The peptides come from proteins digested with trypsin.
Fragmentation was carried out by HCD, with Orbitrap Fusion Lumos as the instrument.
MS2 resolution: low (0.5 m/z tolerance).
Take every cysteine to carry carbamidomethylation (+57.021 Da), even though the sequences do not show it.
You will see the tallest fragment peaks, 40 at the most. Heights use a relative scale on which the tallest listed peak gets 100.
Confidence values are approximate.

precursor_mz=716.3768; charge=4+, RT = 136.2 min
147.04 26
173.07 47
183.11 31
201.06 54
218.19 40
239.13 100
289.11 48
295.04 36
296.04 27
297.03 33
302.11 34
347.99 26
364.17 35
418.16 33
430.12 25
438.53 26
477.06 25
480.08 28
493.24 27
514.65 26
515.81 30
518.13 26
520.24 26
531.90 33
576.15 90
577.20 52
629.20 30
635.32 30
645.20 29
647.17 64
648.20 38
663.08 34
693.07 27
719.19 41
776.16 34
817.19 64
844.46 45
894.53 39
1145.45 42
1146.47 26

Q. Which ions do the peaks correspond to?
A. 576.15 (y(6)), 647.17 (y(7)), 817.19 (y(9)), 201.06 (b(2)), 289.11 (y(3)), 173.07 (a(2)), 1145.45 (y(13)), 218.19 (y(2)), 894.53 (y(19)++), 663.08 (b(6)), 776.16 (b(7)), 418.16 (y(4)), 629.20 (y(7)-H2O), 645.20 (b(6)-H2O), 1146.47 (y(13) M+1), 347.99 (b(3)), 147.04 (y(1)), 477.06 (b(4))

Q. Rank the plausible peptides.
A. LSM(+15.99)ESVLVTVTATMTHGSALVAAGTEAAK - near certain, 99%